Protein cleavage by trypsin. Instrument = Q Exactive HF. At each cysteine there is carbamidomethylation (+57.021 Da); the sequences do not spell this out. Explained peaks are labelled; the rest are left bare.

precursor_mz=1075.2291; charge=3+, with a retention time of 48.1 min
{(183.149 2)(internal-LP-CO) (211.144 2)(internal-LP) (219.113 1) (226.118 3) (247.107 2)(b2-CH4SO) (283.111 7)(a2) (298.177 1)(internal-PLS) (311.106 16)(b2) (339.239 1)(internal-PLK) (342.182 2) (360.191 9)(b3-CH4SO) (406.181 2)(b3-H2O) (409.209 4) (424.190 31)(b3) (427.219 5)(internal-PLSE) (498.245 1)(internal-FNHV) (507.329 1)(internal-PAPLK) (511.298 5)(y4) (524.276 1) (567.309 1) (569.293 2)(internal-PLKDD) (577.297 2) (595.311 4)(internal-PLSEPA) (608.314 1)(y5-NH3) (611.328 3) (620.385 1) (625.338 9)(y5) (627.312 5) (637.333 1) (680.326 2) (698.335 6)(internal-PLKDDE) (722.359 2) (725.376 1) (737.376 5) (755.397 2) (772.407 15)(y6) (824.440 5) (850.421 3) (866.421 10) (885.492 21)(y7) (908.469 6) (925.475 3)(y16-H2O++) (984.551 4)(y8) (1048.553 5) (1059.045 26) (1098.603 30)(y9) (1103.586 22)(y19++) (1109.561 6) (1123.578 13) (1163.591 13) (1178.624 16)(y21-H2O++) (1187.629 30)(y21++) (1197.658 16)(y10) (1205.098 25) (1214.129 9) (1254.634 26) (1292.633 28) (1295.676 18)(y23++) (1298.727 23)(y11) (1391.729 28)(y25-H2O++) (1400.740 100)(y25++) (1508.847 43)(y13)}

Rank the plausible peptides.
M(ox)YLPLSEPAPLKDDEPITVNVLFNHVQK, 99%

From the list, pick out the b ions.
b2 and b3.